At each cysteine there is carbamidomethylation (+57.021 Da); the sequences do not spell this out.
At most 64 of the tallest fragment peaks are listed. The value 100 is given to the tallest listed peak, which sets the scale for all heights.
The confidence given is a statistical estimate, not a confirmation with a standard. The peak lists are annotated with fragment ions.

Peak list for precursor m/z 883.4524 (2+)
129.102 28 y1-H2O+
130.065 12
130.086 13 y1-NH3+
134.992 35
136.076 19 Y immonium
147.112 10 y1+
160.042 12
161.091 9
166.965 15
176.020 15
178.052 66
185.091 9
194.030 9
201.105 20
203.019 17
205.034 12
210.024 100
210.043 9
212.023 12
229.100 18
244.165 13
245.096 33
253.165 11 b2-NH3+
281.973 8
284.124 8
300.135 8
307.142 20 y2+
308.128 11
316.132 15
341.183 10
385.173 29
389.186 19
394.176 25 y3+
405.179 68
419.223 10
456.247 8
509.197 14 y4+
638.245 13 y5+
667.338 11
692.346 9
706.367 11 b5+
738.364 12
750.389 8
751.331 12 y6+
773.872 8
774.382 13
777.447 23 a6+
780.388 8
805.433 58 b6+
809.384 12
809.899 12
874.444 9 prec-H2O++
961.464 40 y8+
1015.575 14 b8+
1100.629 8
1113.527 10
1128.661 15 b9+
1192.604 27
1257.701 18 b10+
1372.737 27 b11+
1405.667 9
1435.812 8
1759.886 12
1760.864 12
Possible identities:
#1 LRSYWVPLIEDSCK - secure, 99%
Molecular formula: C80H124N20O23S
Matched intensity: 32%
Bond coverage: 8 of 13
Protein match: Small ribosomal subunit protein uS10c (RPS10, Q9LK61)
Position in protein: 99-112
Species: Arabidopsis thaliana
Measured neutral mass: 1764.890 Da
Residues whose order the peaks leave open: L1-W5, P7-L8

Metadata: Sampled organism(s): Arabidopsis thaliana. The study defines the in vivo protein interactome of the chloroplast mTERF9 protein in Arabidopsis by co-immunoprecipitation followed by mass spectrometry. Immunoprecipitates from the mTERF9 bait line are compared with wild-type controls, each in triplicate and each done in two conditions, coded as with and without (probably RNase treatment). Source instrument: Q Exactive.